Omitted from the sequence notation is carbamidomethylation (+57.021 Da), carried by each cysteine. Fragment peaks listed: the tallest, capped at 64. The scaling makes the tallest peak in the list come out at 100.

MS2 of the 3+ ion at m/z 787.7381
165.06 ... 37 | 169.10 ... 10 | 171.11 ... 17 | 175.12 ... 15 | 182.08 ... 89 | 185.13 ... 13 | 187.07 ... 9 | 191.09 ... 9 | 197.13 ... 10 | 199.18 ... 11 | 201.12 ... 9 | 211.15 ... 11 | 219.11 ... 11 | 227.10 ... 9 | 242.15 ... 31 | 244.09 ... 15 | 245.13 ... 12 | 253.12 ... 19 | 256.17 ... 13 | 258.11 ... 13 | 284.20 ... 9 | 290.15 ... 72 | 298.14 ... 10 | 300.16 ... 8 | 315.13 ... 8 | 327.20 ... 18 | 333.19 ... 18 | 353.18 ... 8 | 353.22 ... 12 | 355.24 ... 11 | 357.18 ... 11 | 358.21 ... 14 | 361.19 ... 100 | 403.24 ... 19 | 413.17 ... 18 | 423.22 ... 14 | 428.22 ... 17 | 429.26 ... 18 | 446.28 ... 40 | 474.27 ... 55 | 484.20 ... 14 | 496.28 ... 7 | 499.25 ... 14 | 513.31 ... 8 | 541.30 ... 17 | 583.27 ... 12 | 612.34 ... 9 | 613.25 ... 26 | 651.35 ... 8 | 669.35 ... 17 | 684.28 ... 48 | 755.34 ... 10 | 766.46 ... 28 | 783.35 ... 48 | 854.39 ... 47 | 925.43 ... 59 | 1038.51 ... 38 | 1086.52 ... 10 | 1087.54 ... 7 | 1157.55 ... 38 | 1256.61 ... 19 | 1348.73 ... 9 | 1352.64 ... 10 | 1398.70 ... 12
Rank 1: AAFALPAEDAEAVAAIGEGALLGAY [90%]
PTMs: none | Elemental formula: C107H165N25O35 | Calculated monoisotopic mass: 2360.1900 Da | Precursor error: +1.0 ppm | Bond coverage: 10 of 24 | Protein: Probable cytosol aminopeptidase (pepA, A0ABY3Z7W7) | Location: 114-138 | Organism: Streptomyces rimosus | Neutral mass: 2360.192 Da | Cleavage: one end was not made by the enzyme
Ions assigned: {"y1": 182.08, "int. AVA": 242.15, "int. GEG": 244.09, "y2": 253.12, "int. AAI": 256.17, "int. EGA": 258.11, "int. LLG": 284.20, "b3": 290.15, "int. PAE": 298.14, "int. EAV": 300.16, "int. GEGA": 315.13, "a4": 333.19, "int. ALPA": 353.22, "int. VAAI": 355.24, "int. IGEG": 357.18, "b4": 361.19, "int. AFAL": 403.24, "int. PAED": 413.17, "y4": 423.22, "a5": 446.28, "b5": 474.27, "int. PAEDA": 484.20, "int. PAEDAE": 613.25, "b11": 1086.52, "b12": 1157.55, "b13": 1256.61, "b15": 1398.70}

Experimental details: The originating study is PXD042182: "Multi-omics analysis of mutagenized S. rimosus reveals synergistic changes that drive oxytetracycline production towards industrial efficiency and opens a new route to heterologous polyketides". The origin of the sample is Streptomyces rimosus subsp. rimosus. The sample: material: cells. Proteolytic enzyme: trypsin. Instrument for these spectra: Q Exactive HF. Where isotope peaks gave a fragment's charge, it was converted to its singly charged m/z.